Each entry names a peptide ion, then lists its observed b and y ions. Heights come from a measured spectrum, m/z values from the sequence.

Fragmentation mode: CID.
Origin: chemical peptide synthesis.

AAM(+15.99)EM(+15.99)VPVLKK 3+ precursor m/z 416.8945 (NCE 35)
138.108/0.01 [y2^2]
143.081/0.05 [b2]
147.113/0.01 [y1]
194.650/0.01 [y3^2]
244.184/0.01 [y4^2]
275.208/0.01 [y2]
290.117/0.01 [b3]
292.710/0.16 [y5^2]
342.244/0.01 [y6^2]
388.292/0.03 [y3]
480.283/0.15 [y8^2]
487.360/0.03 [y4]
551.785/0.01 [b10^2]
553.801/1.00 [y9^2]
566.195/0.14 [b5]
584.413/0.23 [y5]
589.320/0.18 [y10^2]
665.263/0.05 [b6]
683.481/0.01 [y6]
762.316/0.01 [b7]
830.517/0.01 [y7]
861.384/0.01 [b8]
974.469/0.01 [b9]

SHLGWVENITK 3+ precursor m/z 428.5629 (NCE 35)
124.584/0.01 [y2^2]
147.113/0.07 [y1]
181.126/0.01 [y3^2]
198.106/0.01 [b4^2]
225.098/0.04 [b2]
238.147/0.03 [y4^2]
248.160/0.11 [y2]
291.145/0.13 [b5^2]
302.669/0.13 [y5^2]
338.182/0.04 [b3]
340.679/0.90 [b6^2]
352.203/0.32 [y6^2]
361.245/0.08 [y3]
395.204/0.07 [b4]
405.201/0.29 [b7^2]
445.243/0.02 [y7^2]
462.222/0.08 [b8^2]
473.753/0.01 [y8^2]
475.287/0.25 [y4]
518.764/0.20 [b9^2]
530.295/0.05 [y9^2]
569.288/0.31 [b10^2]
581.283/0.29 [b5]
598.825/0.05 [y10^2]
604.330/1.00 [y5]
680.352/0.13 [b6]
703.398/0.07 [y6]
809.394/0.01 [b7]
923.437/0.01 [b8]

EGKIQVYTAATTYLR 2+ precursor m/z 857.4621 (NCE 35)
288.203/0.01 [y2]
315.166/0.04 [b3]
398.222/0.01 [y7^2]
428.250/0.12 [b4]
448.745/0.01 [y8^2]
451.266/0.04 [y3]
460.248/0.01 [b8^2]
495.766/0.01 [b9^2]
530.277/0.01 [y9^2]
531.285/0.01 [b10^2]
552.314/0.09 [y4]
556.309/0.07 [b5]
632.333/0.01 [b12^2]
653.362/0.21 [y5]
655.377/0.20 [b6]
700.383/0.03 [y12^2]
724.399/0.26 [y6]
764.430/0.20 [y13^2]
770.406/0.01 [b14^2]
792.941/0.16 [y14^2]
795.436/0.19 [y7]
818.441/0.09 [b7]
896.484/0.43 [y8]
919.488/0.05 [b8]
990.525/0.08 [b9]
1059.547/1.00 [y9]
1061.563/0.09 [b10]
1158.615/0.46 [y10]
1162.610/0.04 [b11]
1263.658/0.02 [b12]
1286.674/0.62 [y11]
1399.758/0.24 [y12]
1426.721/0.01 [b13]
1539.805/0.03 [b14]

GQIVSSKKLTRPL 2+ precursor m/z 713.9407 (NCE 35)
229.155/0.05 [y2]
299.171/0.17 [b3]
364.245/0.01 [y6^2]
385.256/0.12 [y3]
398.240/0.09 [b4]
428.292/0.41 [y7^2]
471.293/0.12 [b9^2]
485.272/0.24 [b5]
486.303/0.36 [y4]
515.324/0.11 [y9^2]
521.816/0.03 [b10^2]
564.859/0.44 [y10^2]
572.304/0.17 [b6]
599.388/1.00 [y5]
599.867/1.00 [b11^2]
621.401/0.33 [y11^2]
648.393/0.11 [b12^2]
685.430/0.08 [y12^2]
700.399/0.04 [b7]
727.482/0.39 [y6]
828.494/0.12 [b8]
855.577/0.18 [y7]
941.578/0.12 [b9]
942.609/0.21 [y8]
1029.641/0.50 [y9]
1042.625/0.08 [b10]
1128.710/0.17 [y10]
1198.727/0.10 [b11]
1241.794/0.04 [y11]

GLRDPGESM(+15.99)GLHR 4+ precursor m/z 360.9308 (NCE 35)
142.425/0.01 [y3^3]
156.593/0.01 [y2^2]
161.433/0.01 [y4^3]
164.111/0.01 [b3^2]
171.113/0.04 [b2]
175.119/0.06 [y1]
210.444/0.01 [y5^3]
213.135/0.01 [y3^2]
221.624/0.18 [b4^2]
239.455/0.02 [y6^3]
241.645/0.02 [y4^2]
270.150/0.16 [b5^2]
282.469/0.01 [y7^3]
298.661/0.44 [b6^2]
301.476/0.02 [y8^3]
312.178/0.14 [y2]
315.163/0.05 [y5^2]
327.214/0.17 [b3]
333.827/0.93 [y9^3]
363.182/0.01 [b7^2]
372.170/0.01 [y10^3]
406.698/0.02 [b8^2]
423.200/0.33 [y7^2]
424.203/1.00 [y11^3]
442.241/0.38 [b4]
451.711/0.31 [y8^2]
461.898/0.02 [y12^3]
480.216/0.01 [b9^2]
482.283/0.12 [y4]
500.237/0.34 [y9^2]
508.727/0.04 [b10^2]
539.294/0.01 [b5]
557.751/0.01 [y10^2]
565.269/0.01 [b11^2]
596.315/0.03 [b6]
629.319/0.01 [y5]
692.344/0.01 [y12^2]
716.351/0.01 [y6]
725.358/0.01 [b7]
812.390/0.01 [b8]
845.393/0.01 [y7]
902.415/0.01 [y8]
959.425/0.01 [b9]

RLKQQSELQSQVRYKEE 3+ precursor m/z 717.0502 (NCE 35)
270.192/0.03 [b2]
277.103/0.02 [y2]
362.685/0.02 [y5^2]
371.222/0.02 [b6^2]
398.287/0.04 [b3]
405.198/0.04 [y3]
412.219/0.01 [y6^2]
435.743/0.02 [b7^2]
476.248/0.03 [y7^2]
492.285/0.05 [b8^2]
519.764/0.03 [y8^2]
526.346/0.06 [b4]
556.315/0.11 [b9^2]
568.261/0.07 [y4]
583.794/0.02 [y9^2]
599.831/0.05 [b10^2]
640.336/0.11 [y10^2]
654.405/0.10 [b5]
663.860/0.10 [b11^2]
713.394/0.01 [b12^2]
724.362/0.11 [y5]
741.437/0.03 [b6]
748.373/0.02 [y12^2]
791.445/0.29 [b13^2]
812.402/0.02 [y13^2]
823.431/0.15 [y6]
870.479/0.18 [b7]
872.976/0.11 [b14^2]
876.432/0.02 [y14^2]
937.024/1.00 [b15^2]
940.479/0.02 [y15^2]
951.489/0.09 [y7]
983.563/0.10 [b8]
1001.545/0.12 [b16^2]
1038.521/0.31 [y8]
1111.622/0.04 [b9]
1166.580/0.10 [y9]
1198.654/0.01 [b10]
1279.664/0.04 [y10]
1326.712/0.01 [b11]
1408.707/0.01 [y11]
1425.781/0.01 [b12]
1495.739/0.01 [y12]

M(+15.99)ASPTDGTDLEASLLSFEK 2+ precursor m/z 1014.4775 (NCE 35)
306.112/0.03 [b3]
403.165/0.01 [b4]
423.224/0.08 [y3]
504.212/0.02 [b5]
510.256/0.26 [y4]
512.271/0.02 [y9^2]
619.239/0.14 [b6]
623.340/0.18 [y5]
626.327/0.03 [y11^2]
676.261/0.02 [b7]
705.362/0.02 [y13^2]
736.424/0.12 [y6]
777.308/0.05 [b8]
813.399/0.04 [y15^2]
823.456/0.25 [y7]
861.925/1.00 [y16^2]
892.335/0.14 [b9]
894.493/0.35 [y8]
905.441/0.65 [y17^2]
940.960/0.08 [y18^2]
1005.419/0.64 [b10]
1023.536/0.24 [y9]
1134.462/0.11 [b11]
1136.620/0.23 [y10]
1205.499/0.09 [b12]
1251.647/0.24 [y11]
1292.531/0.06 [b13]
1352.694/0.13 [y12]
1405.615/0.06 [b14]
1409.716/0.54 [y13]
1518.699/0.10 [b15]
1524.743/0.20 [y14]
1605.731/0.03 [b16]
1625.791/0.04 [y15]
1722.843/0.60 [y16]
1752.800/0.02 [b17]
1809.875/0.07 [y17]
1880.912/0.01 [y18]
1881.842/0.02 [b18]

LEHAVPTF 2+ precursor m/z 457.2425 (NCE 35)
166.086/0.19 [y1]
226.119/0.01 [b4^2]
243.134/0.01 [b2]
267.134/0.05 [y2]
324.179/0.01 [b6^2]
336.179/0.01 [y6^2]
364.187/0.86 [y3]
374.703/0.11 [b7^2]
380.193/0.01 [b3]
451.230/0.01 [b4]
463.255/0.01 [y4]
534.292/0.01 [y5]
550.298/1.00 [b5]
647.351/0.04 [b6]
671.351/0.01 [y6]
748.399/0.18 [b7]
800.394/0.01 [y7]

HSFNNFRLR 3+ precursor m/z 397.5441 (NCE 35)
175.119/0.12 [y1]
222.656/0.01 [y3^2]
225.098/0.11 [b2]
243.608/0.01 [b4^2]
288.203/0.07 [y2]
296.190/0.02 [y4^2]
300.630/0.01 [b5^2]
353.211/0.29 [y5^2]
372.167/0.05 [b3]
374.164/0.02 [b6^2]
444.304/0.01 [y3]
483.767/0.74 [y7^2]
486.210/0.04 [b4]
508.757/0.07 [b8^2]
527.283/1.00 [y8^2]
591.373/0.02 [y4]
600.253/0.02 [b5]
705.415/0.01 [y5]
747.321/0.01 [b6]
819.458/0.01 [y6]
1016.506/0.01 [b8]

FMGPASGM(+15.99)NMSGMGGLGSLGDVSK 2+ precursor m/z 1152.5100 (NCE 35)
333.213/0.02 [y3]
448.240/0.01 [y4]
504.228/0.05 [b5]
505.262/0.12 [y5]
589.298/0.01 [y13^2]
591.260/0.01 [b6]
618.346/0.06 [y6]
648.281/0.01 [b7]
698.334/0.01 [y15^2]
705.378/0.07 [y7]
755.355/0.01 [y16^2]
762.399/0.31 [y8]
795.316/0.02 [b8]
857.384/0.01 [y18^2]
875.483/0.15 [y9]
900.900/0.03 [y19^2]
909.359/0.02 [b9]
932.505/0.15 [y10]
984.945/0.42 [y21^2]
989.526/0.42 [y11]
1013.456/1.00 [y22^2]
1040.400/0.08 [b10]
1078.976/0.07 [y23^2]
1120.567/0.74 [y12]
1127.432/0.04 [b11]
1177.588/0.17 [y13]
1184.453/0.02 [b12]
1264.620/0.26 [y14]
1315.494/0.09 [b13]
1372.515/0.02 [b14]
1395.661/0.04 [y15]
1429.537/0.03 [b15]
1509.704/0.06 [y16]
1542.621/0.16 [b16]
1599.642/0.02 [b17]
1656.739/0.05 [y17]
1686.674/0.02 [b18]
1713.760/0.16 [y18]
1799.758/0.09 [b19]
1800.792/0.14 [y19]
1856.780/0.02 [b20]
1971.807/0.06 [b21]